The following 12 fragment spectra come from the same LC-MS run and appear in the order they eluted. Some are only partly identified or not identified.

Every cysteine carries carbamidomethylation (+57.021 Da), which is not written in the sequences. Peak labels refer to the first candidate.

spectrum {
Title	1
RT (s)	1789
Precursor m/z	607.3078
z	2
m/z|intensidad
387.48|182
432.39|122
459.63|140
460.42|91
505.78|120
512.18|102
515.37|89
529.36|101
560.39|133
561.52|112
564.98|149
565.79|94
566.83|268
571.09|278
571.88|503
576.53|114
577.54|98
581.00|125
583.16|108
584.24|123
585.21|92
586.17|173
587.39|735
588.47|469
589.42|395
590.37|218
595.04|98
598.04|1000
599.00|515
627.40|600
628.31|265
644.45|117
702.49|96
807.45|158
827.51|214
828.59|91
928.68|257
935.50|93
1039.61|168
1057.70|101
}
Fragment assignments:
387.48: y3
512.18: b4
529.36: y9++
587.39: y5
598.04: prec-H2O++
627.40: b5
628.31: b5 M+1
702.49: y6
827.51: b7
828.59: b7 M+1
928.68: y8
1039.61: b9
1057.70: y9
Best candidate: REPEDAELVR
Confidence in the match: probable
Residues the ladder does not order: P3-E4, A6-E7, L8-V9

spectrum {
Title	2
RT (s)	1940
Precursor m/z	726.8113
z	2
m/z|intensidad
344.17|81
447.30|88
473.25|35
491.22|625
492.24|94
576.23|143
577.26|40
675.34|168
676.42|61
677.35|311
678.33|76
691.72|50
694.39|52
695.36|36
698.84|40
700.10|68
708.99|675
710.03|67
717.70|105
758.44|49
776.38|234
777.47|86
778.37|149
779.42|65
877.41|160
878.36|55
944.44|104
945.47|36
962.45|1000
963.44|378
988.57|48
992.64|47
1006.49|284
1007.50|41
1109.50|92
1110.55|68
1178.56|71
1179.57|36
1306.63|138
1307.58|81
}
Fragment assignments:
344.17: b3
447.30: y4
473.25: b4-H2O
491.22: b4
492.24: b4 M+1
576.23: y5
577.26: y5 M+1
675.34: b6
676.42: b6 M+1
677.35: y6
678.33: y6 M+1
717.70: prec-H2O++
758.44: b7-H2O
776.38: b7
777.47: b7 M+1
778.37: y7
779.42: y7 M+1
877.41: b8
878.36: b8 M+1
944.44: y9-H2O
962.45: y9
963.44: y9 M+1
988.57: b9-H2O
1006.49: b9
1007.50: b9 M+1
1109.50: y10
1110.55: y10 M+1
1178.56: b11
1179.57: b11 M+1
1306.63: b12
1307.58: b12 M+1
Best candidate: TELM(ox)PSTTEGDQQ
Confidence in the match: confident
Residues the ladder does not order: T1-L3, P5-S6, G10-D11

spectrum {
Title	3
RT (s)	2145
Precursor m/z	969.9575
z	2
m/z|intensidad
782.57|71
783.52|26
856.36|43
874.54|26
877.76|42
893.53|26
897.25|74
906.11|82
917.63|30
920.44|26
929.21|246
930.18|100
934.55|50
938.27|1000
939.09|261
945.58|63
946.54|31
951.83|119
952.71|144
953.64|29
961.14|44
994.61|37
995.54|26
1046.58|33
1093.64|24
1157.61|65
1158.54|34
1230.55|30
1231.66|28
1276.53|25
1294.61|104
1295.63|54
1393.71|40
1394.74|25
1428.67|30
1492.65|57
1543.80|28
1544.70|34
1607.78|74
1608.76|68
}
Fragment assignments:
782.57: b7
783.52: b7 M+1
893.53: y8
945.58: b8
946.54: b8 M+1
961.14: prec-H2O++
994.61: y9
995.54: y9 M+1
1046.58: b9
1157.61: y10
1158.54: y10 M+1
1276.53: y11-H2O
1294.61: y11
1295.63: y11 M+1
1393.71: y12
1394.74: y12 M+1
1492.65: b13
1607.78: b14
1608.76: b14 M+1
Best candidate: GQTCVVHYTGM(ox)LEDGKK
Confidence in the match: confident
Residues the ladder does not order: G1-V5, G10-E13, G15-K17

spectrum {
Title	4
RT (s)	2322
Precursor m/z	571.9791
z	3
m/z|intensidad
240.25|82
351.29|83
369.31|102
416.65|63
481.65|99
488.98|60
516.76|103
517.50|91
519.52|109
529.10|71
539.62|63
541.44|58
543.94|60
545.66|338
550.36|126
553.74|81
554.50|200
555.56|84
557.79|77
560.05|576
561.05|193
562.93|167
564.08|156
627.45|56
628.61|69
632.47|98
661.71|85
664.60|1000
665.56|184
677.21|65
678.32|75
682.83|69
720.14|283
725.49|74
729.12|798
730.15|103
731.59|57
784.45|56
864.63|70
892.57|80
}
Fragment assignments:
240.25: b2-H2O
416.65: y7++
481.65: y8++
516.76: y9++
529.10: y14+++
632.47: y5
664.60: y12++
720.14: y13-H2O++ or b13++
729.12: y13++
731.59: y6
Best candidate: EKEPVVAETVEEVKK
Confidence in the match: confident
Residues the ladder does not order: P4-V6, E11-K15

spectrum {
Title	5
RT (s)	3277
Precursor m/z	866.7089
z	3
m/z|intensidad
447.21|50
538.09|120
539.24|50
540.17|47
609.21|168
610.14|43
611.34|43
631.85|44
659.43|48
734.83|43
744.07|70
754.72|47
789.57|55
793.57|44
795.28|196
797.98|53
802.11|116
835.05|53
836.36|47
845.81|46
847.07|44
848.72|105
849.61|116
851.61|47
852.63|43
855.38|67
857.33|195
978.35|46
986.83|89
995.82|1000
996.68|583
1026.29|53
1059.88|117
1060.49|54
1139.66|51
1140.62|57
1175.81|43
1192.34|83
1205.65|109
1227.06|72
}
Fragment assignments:
538.09: b4
539.24: b4 M+1
609.21: b5
610.14: b5 M+1
631.85: b12-H2O++
659.43: y6
744.07: y14++
836.36: a8
986.83: y19-H2O++ or y19-NH3++
995.82: y19++
1059.88: y21++
1139.66: y22++
Best candidate: (ac)-M(ox)MCGAPSATM(ox)PATAETQEVADQVK
Confidence in the match: possible
Alternatives: (ac)-MM(ox)CGAPSATM(ox)PATAETQEVADQVK, unlikely

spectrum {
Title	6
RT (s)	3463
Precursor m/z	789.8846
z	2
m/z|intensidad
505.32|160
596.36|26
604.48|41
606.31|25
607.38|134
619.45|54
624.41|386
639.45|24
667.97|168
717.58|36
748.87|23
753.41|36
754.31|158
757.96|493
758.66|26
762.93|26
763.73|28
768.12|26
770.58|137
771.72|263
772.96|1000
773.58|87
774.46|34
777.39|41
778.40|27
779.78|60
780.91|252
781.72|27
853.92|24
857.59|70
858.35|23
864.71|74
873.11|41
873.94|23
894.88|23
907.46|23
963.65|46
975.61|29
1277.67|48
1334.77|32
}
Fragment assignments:
604.48: y5
639.45: y11++
667.97: y12++
717.58: y6
780.91: prec-H2O++
864.71: y7
963.65: y8
975.61: b9
1334.77: y12
Best candidate: M(ox)PGPGCVFLSQEIK
Confidence in the match: probable
Residues the ladder does not order: M1-P2, P4-C6, S10-K14

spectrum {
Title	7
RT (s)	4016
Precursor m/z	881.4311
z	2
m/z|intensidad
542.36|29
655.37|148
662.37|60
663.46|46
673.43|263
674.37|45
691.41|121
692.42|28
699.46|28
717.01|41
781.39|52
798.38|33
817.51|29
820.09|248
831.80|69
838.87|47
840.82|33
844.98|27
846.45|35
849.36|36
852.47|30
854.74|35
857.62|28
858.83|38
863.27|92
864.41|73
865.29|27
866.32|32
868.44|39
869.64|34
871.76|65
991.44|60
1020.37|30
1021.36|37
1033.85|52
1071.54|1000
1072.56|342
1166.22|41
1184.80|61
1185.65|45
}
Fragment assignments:
673.43: b6-H2O
674.37: b6-H2O M+1
691.41: b6
692.42: b6 M+1
699.46: y5
846.45: y6
1071.54: y8
1072.56: y8 M+1
1184.80: y9
1185.65: y9 M+1
Best candidate: SIEM(ox)TIPQFQNFYK
Confidence in the match: probable
Residues the ladder does not order: S1-T5, P7-Q8, Q10-K14

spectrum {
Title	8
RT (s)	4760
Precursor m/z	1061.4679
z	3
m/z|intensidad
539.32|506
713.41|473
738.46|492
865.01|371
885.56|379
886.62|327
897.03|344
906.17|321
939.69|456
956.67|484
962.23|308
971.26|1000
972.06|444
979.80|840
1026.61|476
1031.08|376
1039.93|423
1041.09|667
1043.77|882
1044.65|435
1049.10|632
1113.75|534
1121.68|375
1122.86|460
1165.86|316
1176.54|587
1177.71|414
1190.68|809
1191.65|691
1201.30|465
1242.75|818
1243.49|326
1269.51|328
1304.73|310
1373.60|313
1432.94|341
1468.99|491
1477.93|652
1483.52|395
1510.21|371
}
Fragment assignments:
539.32: y5
738.46: y8
885.56: y9
939.69: b8
956.67: y10
971.26: y20++
1043.77: y11
1044.65: y11 M+1
1049.10: y22++
1122.86: y23++
1190.68: y12
1191.65: y12 M+1
1242.75: b11
1373.60: b12
1432.94: b28++
1477.93: y29++
1483.52: b29++
Best candidate: NNPEYSSFFGVMGASSAM(ox)VFSAM(ox)GAAYGTAK
Confidence in the match: likely
Alternatives: NNPEYSSFFGVM(ox)GASSAMVFSAM(ox)GAAYGTAK, unlikely

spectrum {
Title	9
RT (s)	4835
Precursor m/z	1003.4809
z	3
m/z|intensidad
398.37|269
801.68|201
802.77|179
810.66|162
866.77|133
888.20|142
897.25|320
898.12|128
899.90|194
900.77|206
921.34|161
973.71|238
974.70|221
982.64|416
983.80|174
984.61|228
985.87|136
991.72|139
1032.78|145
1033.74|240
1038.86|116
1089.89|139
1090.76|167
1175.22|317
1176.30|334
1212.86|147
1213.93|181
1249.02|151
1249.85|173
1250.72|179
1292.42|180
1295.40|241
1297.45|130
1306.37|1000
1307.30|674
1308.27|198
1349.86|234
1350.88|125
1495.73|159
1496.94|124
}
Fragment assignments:
398.37: y4
801.68: b14++
899.90: b16++
973.71: b17++
1033.74: y18++
1089.89: y19++
1176.30: b20++
1249.85: b21++
1297.45: b22-H2O++ or b22-NH3++
1306.37: b22++
Best candidate: (ac)-SGSFYFVIVGHHDNPVFEM(ox)EFLPPGK
Confidence in the match: probable
Residues the ladder does not order: S1-V7, V9-N14, P15-V16, E18-E20, P23-K26

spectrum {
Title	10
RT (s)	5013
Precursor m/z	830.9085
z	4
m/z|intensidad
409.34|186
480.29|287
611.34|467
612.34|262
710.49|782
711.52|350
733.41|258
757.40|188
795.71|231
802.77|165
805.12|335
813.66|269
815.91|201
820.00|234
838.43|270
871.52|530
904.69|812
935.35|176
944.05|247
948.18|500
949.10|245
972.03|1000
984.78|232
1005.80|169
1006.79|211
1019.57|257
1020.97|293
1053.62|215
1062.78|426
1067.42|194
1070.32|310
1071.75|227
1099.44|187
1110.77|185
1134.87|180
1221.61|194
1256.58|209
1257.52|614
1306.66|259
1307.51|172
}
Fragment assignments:
409.34: y3
480.29: y4
611.34: y5
710.49: y6
711.52: y6 M+1
944.05: y26+++
1006.79: b19++
1019.57: y29+++
1053.62: y9
1070.32: b20++
1099.44: b21++
1134.87: b22++
1221.61: b12
1256.58: b24++
Best candidate: TYAGVVSSQLSQLPQHSIDQGAEDVVMAFSR
Confidence in the match: probable
Residues the ladder does not order: T1-Y2, A3-V5, V6-Q12, L13-D19, E23-D24, F29-R31

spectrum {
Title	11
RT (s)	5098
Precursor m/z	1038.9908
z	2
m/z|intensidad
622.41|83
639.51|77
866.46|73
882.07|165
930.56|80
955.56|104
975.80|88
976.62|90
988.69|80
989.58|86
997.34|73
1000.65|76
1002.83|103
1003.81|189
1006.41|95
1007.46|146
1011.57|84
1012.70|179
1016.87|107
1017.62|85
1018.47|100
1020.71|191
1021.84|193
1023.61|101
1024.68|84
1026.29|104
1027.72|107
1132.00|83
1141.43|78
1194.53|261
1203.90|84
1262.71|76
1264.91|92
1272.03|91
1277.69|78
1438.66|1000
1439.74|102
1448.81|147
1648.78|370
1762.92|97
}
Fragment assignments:
622.41: b5-NH3
639.51: b5
866.46: b7-NH3
882.07: y15++
1194.53: y10
1438.66: y12
1439.74: y12 M+1
1648.78: y14
1762.92: y15
Best candidate: WQNPIPFPELFDGEMEK
Confidence in the match: probable
Residues the ladder does not order: W1-Q2, P4-I5, P6-F7, P8-K17

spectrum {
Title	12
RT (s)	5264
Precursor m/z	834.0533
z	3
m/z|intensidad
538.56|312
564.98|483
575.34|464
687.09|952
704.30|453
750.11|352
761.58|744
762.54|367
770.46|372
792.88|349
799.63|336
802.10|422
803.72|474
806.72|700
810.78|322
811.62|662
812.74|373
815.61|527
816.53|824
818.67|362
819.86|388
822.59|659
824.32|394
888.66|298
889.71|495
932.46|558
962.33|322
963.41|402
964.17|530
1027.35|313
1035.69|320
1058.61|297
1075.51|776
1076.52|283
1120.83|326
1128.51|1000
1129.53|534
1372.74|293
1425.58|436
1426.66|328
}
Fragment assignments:
564.98: b10++
575.34: y5
687.09: y11++
761.58: y6
762.54: y6 M+1
806.72: b14++
888.66: y15++
962.33: y16++
963.41: b16++
1035.69: y17++
1058.61: y8-NH3
1075.51: y8
1076.52: y8 M+1
1120.83: b19++
1128.51: b10
1129.53: b10 M+1
1372.74: y11
1425.58: b13
1426.66: b13 M+1
Best candidate: DPFAFFGM(ox)QAPSIWQWGQENK
Confidence in the match: probable
Residues the ladder does not order: D1-A4, G7-A10, P11-I13, G17-E19, N20-K21

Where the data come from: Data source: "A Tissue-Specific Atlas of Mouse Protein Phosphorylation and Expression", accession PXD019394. Organism of origin: Mus musculus. The sample: run type: fraction series; material: brain; extract: whole proteome, in-gel tryptic digest; fraction: 12. Proteolytic enzyme: trypsin. Precursors were fragmented using CID; instrument: LTQ Orbitrap. Fragments were measured at unit resolution, so match them within 0.5 m/z.